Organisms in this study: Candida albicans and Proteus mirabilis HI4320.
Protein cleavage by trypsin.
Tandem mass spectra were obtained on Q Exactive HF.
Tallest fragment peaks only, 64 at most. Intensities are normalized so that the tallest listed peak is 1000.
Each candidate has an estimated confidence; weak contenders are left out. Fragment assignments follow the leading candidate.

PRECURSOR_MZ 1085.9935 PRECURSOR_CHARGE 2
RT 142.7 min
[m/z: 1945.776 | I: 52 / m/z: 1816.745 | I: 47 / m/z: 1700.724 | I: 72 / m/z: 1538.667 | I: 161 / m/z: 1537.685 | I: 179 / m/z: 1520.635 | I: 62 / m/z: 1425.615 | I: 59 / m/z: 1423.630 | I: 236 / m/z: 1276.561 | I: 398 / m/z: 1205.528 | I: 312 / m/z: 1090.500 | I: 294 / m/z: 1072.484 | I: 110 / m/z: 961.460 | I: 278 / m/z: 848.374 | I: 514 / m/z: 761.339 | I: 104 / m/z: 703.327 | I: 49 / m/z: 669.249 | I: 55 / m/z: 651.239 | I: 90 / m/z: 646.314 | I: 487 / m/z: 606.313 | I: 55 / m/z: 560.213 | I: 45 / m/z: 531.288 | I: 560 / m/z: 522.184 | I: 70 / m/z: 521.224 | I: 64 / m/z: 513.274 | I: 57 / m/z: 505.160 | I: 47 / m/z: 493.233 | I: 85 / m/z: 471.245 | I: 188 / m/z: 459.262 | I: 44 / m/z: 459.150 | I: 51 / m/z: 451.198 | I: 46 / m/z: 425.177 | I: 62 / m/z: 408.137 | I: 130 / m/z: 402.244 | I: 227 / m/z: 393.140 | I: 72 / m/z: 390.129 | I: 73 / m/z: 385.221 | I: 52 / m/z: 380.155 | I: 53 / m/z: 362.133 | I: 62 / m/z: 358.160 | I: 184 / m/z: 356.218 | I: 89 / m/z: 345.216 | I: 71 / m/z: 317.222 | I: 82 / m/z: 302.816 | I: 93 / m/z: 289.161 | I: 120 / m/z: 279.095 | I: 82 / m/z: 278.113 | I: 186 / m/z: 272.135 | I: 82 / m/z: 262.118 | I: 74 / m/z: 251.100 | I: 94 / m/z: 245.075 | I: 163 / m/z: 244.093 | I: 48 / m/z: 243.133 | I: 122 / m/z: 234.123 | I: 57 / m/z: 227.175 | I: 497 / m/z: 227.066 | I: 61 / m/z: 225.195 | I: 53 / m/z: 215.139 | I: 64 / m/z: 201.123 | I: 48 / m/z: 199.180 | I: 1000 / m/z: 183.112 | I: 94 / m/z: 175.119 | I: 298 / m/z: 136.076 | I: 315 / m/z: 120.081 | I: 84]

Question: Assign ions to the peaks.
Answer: 120.081: imm. F | 136.076: imm. Y | 175.119: y(1) | 183.112: internal IS-H2O | 199.180: a(2) | 201.123: internal IS | 215.139: internal IE-CO | 227.066: internal ED-H2O | 227.175: b(2) | 234.123: internal NF-CO | 243.133: internal IE | 245.075: internal ED | 251.100: internal DY-CO | 262.118: internal NF | 272.135: y(2)-NH3 | 278.113: internal YN | 279.095: internal DY | 289.161: y(2) | 356.218: b(3) | 358.160: internal IED | 385.221: y(3)-NH3 | 390.129: internal EDY-H2O | 393.140: internal DYN | 402.244: y(3) | 408.137: internal EDY | 471.245: b(4) | 513.274: y(4)-H2O | 521.224: internal IEDY | 522.184: internal EDYN | 531.288: y(4) | 646.314: y(5) | 761.339: y(6) | 848.374: y(7) | 961.460: y(8) | 1072.484: y(9)-H2O | 1090.500: y(9) | 1205.528: y(10) | 1276.561: y(11) | 1423.630: y(12) | 1520.635: y(13)-NH3 | 1537.685: y(13) | 1700.724: y(14)

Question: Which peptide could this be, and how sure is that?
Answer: LIEDYNFADEISDDELNR (almost certain, 99%)

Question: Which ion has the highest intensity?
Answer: You are looking at a(2) at m/z 199.180, which corresponds to the first 2 residues (LI), charge 1+, minus CO.

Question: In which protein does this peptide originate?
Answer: Phage protein (PMI3470, B4F2N7, Proteus mirabilis), residues 12 to 29.

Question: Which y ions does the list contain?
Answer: y1, y2, y3, y4, y5, y6, y7, y8, y9, y10, y11, y12, y13 and y14.